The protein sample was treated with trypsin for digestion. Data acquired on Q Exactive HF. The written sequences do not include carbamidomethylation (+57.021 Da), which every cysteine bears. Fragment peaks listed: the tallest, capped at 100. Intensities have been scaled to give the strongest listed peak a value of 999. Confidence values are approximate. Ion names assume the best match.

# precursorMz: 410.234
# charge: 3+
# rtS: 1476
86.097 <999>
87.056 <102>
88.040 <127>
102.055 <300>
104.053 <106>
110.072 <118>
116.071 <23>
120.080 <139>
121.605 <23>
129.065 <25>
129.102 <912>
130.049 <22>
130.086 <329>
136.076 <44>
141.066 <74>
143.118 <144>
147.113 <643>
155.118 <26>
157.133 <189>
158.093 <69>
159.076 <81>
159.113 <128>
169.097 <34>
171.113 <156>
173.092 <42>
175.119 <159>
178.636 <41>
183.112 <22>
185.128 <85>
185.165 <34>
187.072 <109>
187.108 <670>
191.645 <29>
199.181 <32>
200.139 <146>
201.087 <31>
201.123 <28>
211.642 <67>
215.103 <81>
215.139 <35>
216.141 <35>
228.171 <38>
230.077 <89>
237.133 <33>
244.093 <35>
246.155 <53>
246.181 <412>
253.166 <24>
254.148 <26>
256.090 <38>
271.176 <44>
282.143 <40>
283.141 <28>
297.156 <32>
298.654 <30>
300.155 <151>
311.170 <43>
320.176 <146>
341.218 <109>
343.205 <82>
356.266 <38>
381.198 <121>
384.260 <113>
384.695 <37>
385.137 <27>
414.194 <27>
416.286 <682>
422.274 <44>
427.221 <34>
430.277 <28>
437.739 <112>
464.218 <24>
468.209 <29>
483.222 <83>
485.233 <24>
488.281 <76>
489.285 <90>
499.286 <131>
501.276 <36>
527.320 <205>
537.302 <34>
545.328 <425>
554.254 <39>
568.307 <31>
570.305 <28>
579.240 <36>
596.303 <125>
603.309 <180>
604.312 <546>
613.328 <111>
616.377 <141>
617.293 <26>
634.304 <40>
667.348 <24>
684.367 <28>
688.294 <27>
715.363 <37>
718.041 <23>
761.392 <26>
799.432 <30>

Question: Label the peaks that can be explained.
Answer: {"147.113": "y1 +K", "246.181": "y2 +V", "416.286": "y4 +GL", "545.328": "y5 +E", "320.176": "y9^3", "200.139": "b2 +AK", "271.176": "b3 +A", "384.260": "b4 +I", "499.286": "b5 +D", "613.328": "b6 +N", "684.367": "b7 +A", "129.102": "y1-H2O", "130.086": "y1-NH3", "228.171": "y2-H2O", "527.320": "y5-H2O", "183.112": "b2-NH3", "253.166": "b3-H2O", "254.148": "b3-NH3", "596.303": "b6-NH3", "298.654": "b6-NH3^2", "356.266": "a4", "300.155": "internal AID", "86.097": "L/I immonium", "87.056": "N immonium", "88.040": "D immonium", "102.055": "E immonium"}

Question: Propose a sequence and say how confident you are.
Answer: AKAIDNAEGLVK (near certain, 99%)